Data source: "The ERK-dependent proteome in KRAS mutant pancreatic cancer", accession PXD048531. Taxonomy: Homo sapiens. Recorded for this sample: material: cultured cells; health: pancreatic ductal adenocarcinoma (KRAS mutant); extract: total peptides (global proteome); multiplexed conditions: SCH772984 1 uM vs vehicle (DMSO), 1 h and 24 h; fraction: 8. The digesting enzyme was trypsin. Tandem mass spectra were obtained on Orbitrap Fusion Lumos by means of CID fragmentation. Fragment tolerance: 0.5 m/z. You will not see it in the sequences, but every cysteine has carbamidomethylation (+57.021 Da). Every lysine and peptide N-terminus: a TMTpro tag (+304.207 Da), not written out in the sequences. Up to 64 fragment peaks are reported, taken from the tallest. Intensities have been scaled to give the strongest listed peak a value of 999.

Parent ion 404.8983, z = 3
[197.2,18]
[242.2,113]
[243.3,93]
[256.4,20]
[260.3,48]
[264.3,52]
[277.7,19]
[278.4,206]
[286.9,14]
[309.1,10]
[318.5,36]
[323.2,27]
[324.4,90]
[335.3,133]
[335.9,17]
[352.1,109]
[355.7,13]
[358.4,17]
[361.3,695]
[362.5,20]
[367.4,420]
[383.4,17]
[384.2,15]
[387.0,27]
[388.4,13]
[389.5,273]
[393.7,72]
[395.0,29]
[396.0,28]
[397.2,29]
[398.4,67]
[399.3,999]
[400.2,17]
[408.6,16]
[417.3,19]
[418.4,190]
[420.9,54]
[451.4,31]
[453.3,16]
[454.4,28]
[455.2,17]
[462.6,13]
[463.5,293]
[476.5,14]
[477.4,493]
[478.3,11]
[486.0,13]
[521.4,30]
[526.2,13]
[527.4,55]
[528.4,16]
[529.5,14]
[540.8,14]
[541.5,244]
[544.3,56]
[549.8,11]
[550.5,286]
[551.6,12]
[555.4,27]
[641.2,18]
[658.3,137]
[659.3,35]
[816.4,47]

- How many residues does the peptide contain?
  Peptide length = 7 residues.

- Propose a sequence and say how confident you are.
  LHNFHQL (prob. 0.99)

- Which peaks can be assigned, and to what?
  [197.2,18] ?
[242.2,113] y2-18
[243.3,93] ?
[256.4,20] ?
[260.3,48] y2
[264.3,52] ?
[277.7,19] ?
[278.4,206] b2^2
[286.9,14] ?
[309.1,10] ?
[318.5,36] ?
[323.2,27] ?
[324.4,90] ?
[335.3,133] b3^2
[335.9,17] ?
[352.1,109] ?
[355.7,13] ?
[358.4,17] ?
[361.3,695] b6^3
[362.5,20] ?
[367.4,420] ?
[383.4,17] ?
[384.2,15] ?
[387.0,27] ?
[388.4,13] ?
[389.5,273] ?
[393.7,72] ?
[395.0,29] ?
[396.0,28] ?
[397.2,29] y3
[398.4,67] y6^2
[399.3,999] p-18^3
[400.2,17] ?
[408.6,16] ?
[417.3,19] ?
[418.4,190] b1
[420.9,54] ?
[451.4,31] ?
[453.3,16] ?
[454.4,28] ?
[455.2,17] ?
[462.6,13] ?
[463.5,293] ?
[476.5,14] ?
[477.4,493] b5^2
[478.3,11] ?
[486.0,13] ?
[521.4,30] ?
[526.2,13] ?
[527.4,55] ?
[528.4,16] ?
[529.5,14] ?
[540.8,14] ?
[541.5,244] b6^2
[544.3,56] y4
[549.8,11] ?
[550.5,286] ?
[551.6,12] ?
[555.4,27] b2
[641.2,18] ?
[658.3,137] y5
[659.3,35] y5 iso1
[816.4,47] b4

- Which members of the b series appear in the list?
  b1, b2, b3, b4, b5 and b6.